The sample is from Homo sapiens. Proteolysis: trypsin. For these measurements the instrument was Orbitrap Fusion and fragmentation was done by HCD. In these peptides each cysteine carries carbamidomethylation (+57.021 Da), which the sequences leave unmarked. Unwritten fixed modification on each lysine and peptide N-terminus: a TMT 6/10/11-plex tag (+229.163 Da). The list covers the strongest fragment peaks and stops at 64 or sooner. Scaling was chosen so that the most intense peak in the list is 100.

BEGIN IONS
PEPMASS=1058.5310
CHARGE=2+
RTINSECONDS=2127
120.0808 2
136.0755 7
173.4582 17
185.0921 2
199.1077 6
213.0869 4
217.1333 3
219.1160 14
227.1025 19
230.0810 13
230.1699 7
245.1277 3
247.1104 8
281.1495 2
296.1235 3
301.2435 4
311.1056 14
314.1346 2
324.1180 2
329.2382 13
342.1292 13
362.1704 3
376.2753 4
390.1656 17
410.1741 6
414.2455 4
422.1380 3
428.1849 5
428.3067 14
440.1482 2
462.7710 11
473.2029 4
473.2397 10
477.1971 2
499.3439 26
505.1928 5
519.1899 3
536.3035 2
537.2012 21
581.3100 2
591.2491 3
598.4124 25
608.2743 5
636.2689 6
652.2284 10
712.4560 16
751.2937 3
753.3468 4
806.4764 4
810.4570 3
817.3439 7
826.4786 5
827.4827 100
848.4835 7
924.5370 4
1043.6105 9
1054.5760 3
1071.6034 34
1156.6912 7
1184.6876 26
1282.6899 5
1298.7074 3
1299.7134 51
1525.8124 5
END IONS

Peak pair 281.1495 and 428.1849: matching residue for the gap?
Difference 147.0354, in line with methionine (M) with oxidation (residue mass 147.0354).

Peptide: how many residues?
A total of 16 residues.

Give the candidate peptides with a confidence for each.
1) VVAVNDPFIDPEYM(ox)VY (99%)

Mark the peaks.
y2 (281.1495); y3 (428.1849); y4 (591.2491); y6 (817.3439); b1 (329.2382); b2 (428.3067); b3 (499.3439); b4 (598.4124); b5 (712.4560); b6 (827.4827); b7 (924.5370); b8 (1071.6034); b9 (1184.6876); b10 (1299.7134); b12 (1525.8124); y3-H2O (410.1741); y6-CH4SO (753.3468); b6-NH3 (810.4570); b8-NH3 (1054.5760); b10-NH3 (1282.6899); a1 (301.2435); a8 (1043.6105); a9 (1156.6912); int. DP-CO (185.0921); int. PE-CO (199.1077); int. DP (213.0869); int. PF-CO (217.1333); int. M(ox)V-CO (219.1160); int. PE (227.1025); int. PF (245.1277); int. M(ox)V (247.1104); int. YM(ox) (311.1056); int. DPE-H2O (324.1180); int. DPE (342.1292); int. PEY (390.1656); int. EYM(ox)-H2O (422.1380); int. EYM(ox) (440.1482); int. DPFI (473.2397); int. DPEY (505.1928); int. PEYM(ox) (537.2012); int. PEYM(ox)V (636.2689); imm. F (120.0808); imm. Y (136.0755); intact tag (230.1699)

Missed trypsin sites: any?
Missed cleavages: none.

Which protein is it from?
Glyceraldehyde-3-phosphate dehydrogenase, testis-specific (GAPDHS, O14556), residues 101 to 116.

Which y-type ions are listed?
y2, y3, y4 and y6.